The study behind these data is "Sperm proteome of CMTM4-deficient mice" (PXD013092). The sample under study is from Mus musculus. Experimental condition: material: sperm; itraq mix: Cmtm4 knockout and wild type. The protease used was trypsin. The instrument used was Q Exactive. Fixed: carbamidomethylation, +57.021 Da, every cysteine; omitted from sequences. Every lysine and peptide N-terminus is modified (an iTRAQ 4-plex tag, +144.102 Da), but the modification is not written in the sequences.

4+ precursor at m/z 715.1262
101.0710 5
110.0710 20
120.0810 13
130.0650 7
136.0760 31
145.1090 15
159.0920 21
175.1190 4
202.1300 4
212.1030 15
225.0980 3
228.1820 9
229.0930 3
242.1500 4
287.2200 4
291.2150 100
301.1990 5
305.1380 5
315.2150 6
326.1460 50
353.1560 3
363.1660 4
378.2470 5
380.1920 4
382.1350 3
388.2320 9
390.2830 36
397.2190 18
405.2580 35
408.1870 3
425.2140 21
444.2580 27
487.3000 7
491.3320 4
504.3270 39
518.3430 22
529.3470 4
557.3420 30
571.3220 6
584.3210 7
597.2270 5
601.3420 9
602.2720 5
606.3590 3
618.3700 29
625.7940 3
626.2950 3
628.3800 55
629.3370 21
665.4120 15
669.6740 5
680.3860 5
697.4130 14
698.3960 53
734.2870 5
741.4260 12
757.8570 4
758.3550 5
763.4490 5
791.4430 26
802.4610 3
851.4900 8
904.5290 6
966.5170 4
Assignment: GIELAYLQQLHSQHEDWFINK [0.99]
Calculated monoisotopic mass: 2856.4802 Da; Precursor mass error: -1.6 ppm; Bond coverage: 13 of 20; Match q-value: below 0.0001; Source protein: Deoxyguanosine kinase, mitochondrial (Dguok, Q9QX60); Protein positions: 213-233; Taxon: Mus musculus; Order taken from the database: Q8-E15
Explained peaks:
Q immonium: 101.07
H immonium: 110.07
F immonium: 120.08
Y immonium: 136.08
intact tag: 145.11
W immonium: 159.09
b1: 202.13
int HS: 225.10
int LQ: 242.15
a2: 287.22
y1: 291.22
b2: 315.22
int HSQ: 353.16
int HED: 382.14
y2-NH3: 388.23
y2: 405.26
b3: 444.26
y3: 518.34
a4: 529.35
b4: 557.34
b5: 628.38
y4: 665.41
b16+++: 669.67
a6: 763.45
b6: 791.44
y5: 851.49
b7: 904.53
y6: 966.52